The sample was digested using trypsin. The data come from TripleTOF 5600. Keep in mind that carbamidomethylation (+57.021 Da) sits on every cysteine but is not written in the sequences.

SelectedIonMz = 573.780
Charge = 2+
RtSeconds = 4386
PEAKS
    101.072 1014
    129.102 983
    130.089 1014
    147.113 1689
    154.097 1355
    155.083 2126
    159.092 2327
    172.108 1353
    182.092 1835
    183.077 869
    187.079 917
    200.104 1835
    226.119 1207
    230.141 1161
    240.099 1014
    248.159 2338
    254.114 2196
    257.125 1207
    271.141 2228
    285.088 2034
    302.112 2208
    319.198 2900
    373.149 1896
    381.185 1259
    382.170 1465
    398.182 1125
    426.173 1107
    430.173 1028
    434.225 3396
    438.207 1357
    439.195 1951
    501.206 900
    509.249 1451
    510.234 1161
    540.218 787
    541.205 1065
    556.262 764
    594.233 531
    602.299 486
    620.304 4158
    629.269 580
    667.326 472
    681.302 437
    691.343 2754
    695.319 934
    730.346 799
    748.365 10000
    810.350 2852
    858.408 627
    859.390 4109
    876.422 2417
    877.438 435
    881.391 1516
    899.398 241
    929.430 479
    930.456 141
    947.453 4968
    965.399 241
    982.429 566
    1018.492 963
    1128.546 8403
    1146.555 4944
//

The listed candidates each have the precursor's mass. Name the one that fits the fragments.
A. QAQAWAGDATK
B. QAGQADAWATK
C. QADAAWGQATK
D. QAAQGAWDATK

Option D.

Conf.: near certain, 99%
Explained peaks:
a1 101.072
y1-H2O 129.102
y1 147.113
imm(W) 159.092
a2 172.108
b2-H2O 182.092
b2-NH3 183.077
b2 200.104
y2 248.159
b3-NH3 254.114
AQG internal 257.125
b3 271.141
WD internal 302.112
y3 319.198
AWD internal 373.149
b4-H2O 381.185
b4-NH3 382.170
GAWD internal 430.173
y4 434.225
b5-H2O 438.207
b5-NH3 439.195
b6-H2O 509.249
b6-NH3 510.234
y5-H2O 602.299
y5 620.304
y6 691.343
b7-H2O 695.319
y7-H2O 730.346
y7 748.365
b8-H2O 810.350
y8-H2O 858.408
y8-NH3 859.390
y8 876.422
b9-H2O 881.391
b9 899.398
y9 947.453
b10-H2O 982.429
y10 1018.492
p 1146.555